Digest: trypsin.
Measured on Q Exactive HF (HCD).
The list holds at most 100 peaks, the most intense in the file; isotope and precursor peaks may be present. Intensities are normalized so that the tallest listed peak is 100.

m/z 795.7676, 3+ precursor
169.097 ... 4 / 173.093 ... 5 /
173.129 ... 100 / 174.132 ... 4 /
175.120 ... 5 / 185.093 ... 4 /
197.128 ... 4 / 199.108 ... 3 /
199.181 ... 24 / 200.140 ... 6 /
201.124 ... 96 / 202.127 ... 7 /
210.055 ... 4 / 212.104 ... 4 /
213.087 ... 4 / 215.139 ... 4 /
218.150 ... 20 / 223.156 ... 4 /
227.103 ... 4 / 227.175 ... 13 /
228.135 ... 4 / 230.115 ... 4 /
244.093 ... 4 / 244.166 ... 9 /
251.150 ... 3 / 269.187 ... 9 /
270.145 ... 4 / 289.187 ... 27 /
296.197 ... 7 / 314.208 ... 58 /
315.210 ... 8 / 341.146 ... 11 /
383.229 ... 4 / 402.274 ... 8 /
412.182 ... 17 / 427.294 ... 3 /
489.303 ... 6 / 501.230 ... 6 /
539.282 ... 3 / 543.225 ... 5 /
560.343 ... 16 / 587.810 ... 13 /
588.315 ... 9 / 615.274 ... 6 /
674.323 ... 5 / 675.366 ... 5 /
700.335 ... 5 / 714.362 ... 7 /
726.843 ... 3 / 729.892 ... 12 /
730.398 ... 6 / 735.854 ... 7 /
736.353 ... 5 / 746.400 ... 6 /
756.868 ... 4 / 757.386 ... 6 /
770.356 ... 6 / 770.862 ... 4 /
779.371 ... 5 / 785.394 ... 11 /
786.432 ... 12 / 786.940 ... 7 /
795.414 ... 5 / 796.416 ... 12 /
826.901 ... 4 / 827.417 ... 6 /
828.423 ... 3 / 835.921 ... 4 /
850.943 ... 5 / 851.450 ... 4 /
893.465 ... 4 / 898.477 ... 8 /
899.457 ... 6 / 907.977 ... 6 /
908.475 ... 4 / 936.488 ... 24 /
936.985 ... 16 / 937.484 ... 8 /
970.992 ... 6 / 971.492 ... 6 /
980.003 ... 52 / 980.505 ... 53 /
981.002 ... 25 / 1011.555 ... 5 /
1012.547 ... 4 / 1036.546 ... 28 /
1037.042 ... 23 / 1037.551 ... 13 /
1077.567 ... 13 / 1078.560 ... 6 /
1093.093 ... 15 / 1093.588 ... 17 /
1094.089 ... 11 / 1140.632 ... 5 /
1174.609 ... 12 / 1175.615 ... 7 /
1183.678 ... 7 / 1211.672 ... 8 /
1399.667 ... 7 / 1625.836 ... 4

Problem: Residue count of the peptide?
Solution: A total of 24 residues.

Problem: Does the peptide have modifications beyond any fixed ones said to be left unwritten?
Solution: No, none to report.

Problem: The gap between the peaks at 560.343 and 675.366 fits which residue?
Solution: The match is aspartate (D): gap 115.023, residue mass 115.027.

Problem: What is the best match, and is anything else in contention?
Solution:
1) SILLSGNEIGRAPPSFADASIAAK | 0.99

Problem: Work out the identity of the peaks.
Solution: internal AP (169.097), a2 (173.129), a2 isotope (174.132), internal PS (185.093), internal IL-CO (199.181), y2-H2O (200.140), b2 (201.124), b2 isotope (202.127), y2 (218.150), internal IL (227.175), internal NE (244.093), y3 (289.187), b3-H2O (296.197), b3 (314.208), b3 isotope (315.210), y4 (402.274), b4 (427.294), y5 (489.303), y11++ (539.282), y6 (560.343), y12++ (587.810), y12++ isotope (588.315), internal PPSFAD (615.274), y7 (675.366), y15++ (729.892), y15++ isotope (730.398), y8 (746.400), y16++ (786.432), y16++ isotope (786.940), y17++ (850.943), y17++ isotope (851.450), y9 (893.465), y18-NH3++ (899.457), y18++ (907.977), y18++ isotope (908.475), y19++ (936.488), y19++ isotope (936.985), y19++ 2nd isotope (937.484), y20-H2O++ (970.992), y20-H2O++ isotope (971.492), y20++ (980.003), y20++ isotope (980.505), y20++ 2nd isotope (981.002), y21++ (1036.546), y21++ isotope (1037.042), y21++ 2nd isotope (1037.551), y11 (1077.567), y22++ (1093.093), y22++ isotope (1093.588), y22++ 2nd isotope (1094.089), b11 (1140.632), y12 (1174.609), y12 isotope (1175.615), a12 (1183.678), b12 (1211.672)

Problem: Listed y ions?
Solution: y2, y3, y4, y5, y6, y7, y8, y9, y11, y12, y15, y16, y17, y18, y19, y20, y21 and y22.